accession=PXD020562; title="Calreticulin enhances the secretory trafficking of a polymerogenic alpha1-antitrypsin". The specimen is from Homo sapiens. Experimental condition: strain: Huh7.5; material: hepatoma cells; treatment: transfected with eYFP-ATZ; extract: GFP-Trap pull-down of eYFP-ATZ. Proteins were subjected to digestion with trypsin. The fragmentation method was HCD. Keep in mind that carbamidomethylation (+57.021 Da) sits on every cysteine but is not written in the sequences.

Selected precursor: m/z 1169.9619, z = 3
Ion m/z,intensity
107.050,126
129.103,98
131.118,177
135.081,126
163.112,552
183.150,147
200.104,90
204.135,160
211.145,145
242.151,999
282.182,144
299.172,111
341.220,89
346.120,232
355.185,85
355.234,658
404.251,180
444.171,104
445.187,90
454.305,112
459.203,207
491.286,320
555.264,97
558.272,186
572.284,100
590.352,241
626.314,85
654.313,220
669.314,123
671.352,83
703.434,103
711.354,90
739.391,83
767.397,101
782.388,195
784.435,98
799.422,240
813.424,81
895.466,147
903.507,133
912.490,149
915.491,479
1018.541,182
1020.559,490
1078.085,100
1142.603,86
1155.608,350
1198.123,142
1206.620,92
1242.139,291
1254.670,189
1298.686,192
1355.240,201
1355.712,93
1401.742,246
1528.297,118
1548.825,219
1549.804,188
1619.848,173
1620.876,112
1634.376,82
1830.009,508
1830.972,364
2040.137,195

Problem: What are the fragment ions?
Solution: 204.135 is y2 +GK, 404.251 is y4 +SL, 491.286 is y5 +S, 590.352 is y6 +V, 703.434 is y7 +I, 903.507 is y9 +AE, 1018.541 is y10 +D, 1155.608 is y11 +H, 1254.670 is y12 +V, 1401.742 is y13 +F, 1548.825 is y14 +F, 1619.848 is y15 +A, 1830.009 is y17 +PL, 915.491 is y17 2+, 2040.137 is y19 +PL, 1020.559 is y19 2+, 1078.085 is y20 2+ +D, 1142.603 is y21 2+ +E, 1206.620 is y22 2+ +Q, 1242.139 is y23 2+ +A, 1298.686 is y24 2+ +L, 1355.240 is y25 2+ +L, 242.151 is b2 +LQ, 355.234 is b3 +L, 454.305 is b4 +V, 799.422 is b7 +CNA, 912.490 is b8 +L, 129.103 is y1-H2O, 1198.123 is y22-NH3 2+, 711.354 is b6-NH3, 782.388 is b7-NH3, 895.466 is b8-NH3, 183.150 is PL-CO internal, 200.104 is AQ internal, 211.145 is PL internal, 282.182 is PLA internal, 299.172 is NAL internal, 341.220 is QLV internal, 346.120 is CNA internal, 444.171 is AQED internal, 445.187 is VCNA internal, 459.203 is CNAL internal

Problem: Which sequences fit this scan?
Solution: LQLVCNALLAQEDPLPLAFFVHDAEIVSSLGK, 99%